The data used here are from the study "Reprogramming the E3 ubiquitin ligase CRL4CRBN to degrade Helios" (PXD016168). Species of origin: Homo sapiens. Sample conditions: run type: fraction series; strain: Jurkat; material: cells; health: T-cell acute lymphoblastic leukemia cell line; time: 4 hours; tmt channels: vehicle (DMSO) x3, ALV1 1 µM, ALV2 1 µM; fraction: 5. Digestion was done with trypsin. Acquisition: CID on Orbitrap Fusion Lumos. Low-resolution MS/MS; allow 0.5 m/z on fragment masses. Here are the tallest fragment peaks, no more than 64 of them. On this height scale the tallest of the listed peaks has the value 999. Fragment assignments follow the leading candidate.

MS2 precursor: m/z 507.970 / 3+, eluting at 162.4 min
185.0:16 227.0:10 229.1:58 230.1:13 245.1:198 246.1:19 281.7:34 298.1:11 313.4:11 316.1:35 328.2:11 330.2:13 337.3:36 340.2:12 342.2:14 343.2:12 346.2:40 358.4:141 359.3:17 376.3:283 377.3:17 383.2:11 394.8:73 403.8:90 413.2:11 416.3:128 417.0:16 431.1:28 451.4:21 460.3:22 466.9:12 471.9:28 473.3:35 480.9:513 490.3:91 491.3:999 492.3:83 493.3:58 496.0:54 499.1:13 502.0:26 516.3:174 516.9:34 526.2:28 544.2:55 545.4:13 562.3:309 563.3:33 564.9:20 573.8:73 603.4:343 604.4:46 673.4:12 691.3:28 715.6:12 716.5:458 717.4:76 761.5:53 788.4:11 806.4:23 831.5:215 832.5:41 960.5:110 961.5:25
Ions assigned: 376.3 is y1, 491.3 is y2, 562.3 is y3, 281.7 is y3^2, 691.3 is y4, 346.2 is y4^2, 806.4 is y5, 403.8 is y5^2, 460.3 is y6^2, 490.3 is b2, 603.4 is b3, 716.5 is b4, 831.5 is b5, 416.3 is b5^2, 960.5 is b6, 480.9 is b6^2, 516.3 is b7^2, 573.8 is b8^2, 544.2 is y3-H2O, 337.3 is y4-H2O^2, 394.8 is y5-H2O^2, 471.9 is b6-H2O^2, 377.3 is y1 13C, 492.3 is y2 13C, 545.4 is y3-H2O 13C, 563.3 is y3 13C, 604.4 is b3 13C, 717.4 is b4 13C, 832.5 is b5 13C, 961.5 is b6 13C
Candidate: [TMT6plex]-LFILDEADK[TMT6plex]
Confidence in the match: 99%
Could also be: none close
Monoisotopic mass: 1520.8856 Da | Matched intensity: 81% | Cleavages seen: 7 of 8 | From protein: Probable ATP-dependent RNA helicase DDX20 (DDX20, Q9UHI6) | Protein positions: 207-215 | Observed mass: 1520.888 Da | Order taken from the database: L1-F2